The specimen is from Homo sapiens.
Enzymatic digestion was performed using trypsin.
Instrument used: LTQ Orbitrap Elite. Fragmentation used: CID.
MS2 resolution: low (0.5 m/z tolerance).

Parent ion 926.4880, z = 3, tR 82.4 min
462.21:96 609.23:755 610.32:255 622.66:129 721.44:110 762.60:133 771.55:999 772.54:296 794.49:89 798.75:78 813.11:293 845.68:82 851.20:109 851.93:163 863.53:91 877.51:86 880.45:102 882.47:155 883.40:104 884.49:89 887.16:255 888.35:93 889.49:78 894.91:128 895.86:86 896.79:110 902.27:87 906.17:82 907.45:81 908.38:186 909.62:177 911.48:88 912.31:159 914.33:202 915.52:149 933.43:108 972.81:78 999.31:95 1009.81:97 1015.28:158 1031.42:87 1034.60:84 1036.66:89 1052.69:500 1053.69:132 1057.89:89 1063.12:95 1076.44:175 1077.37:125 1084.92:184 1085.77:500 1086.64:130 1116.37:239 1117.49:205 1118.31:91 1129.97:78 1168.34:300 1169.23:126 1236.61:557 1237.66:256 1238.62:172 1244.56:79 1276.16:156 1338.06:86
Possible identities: {"LLDTPIKNLLDTPVKTQYDFPSCR": "99%"}
Modifications: none | Monoisotopic mass: 2776.4470 Da | Mass error: -1.7 ppm | From protein: Methylcytosine dioxygenase TET2 (TET2, Q6N021) | Position in protein: 1111-1134 | Protein's organism: Homo sapiens | Measured neutral mass: 2776.442 Da
Fragment ions: {"462.21": "y4", "609.23": "y5", "610.32": "y5 iso1", "771.55": "y13++", "882.47": "b16++", "887.16": "y7", "888.35": "y7 iso1", "1015.28": "y8", "1063.12": "y18++", "1084.92": "b19++", "1116.37": "y9", "1117.49": "y9 iso1", "1168.34": "y20++", "1236.61": "b11", "1237.66": "b11 iso1", "1244.56": "y10", "1276.16": "y22++"}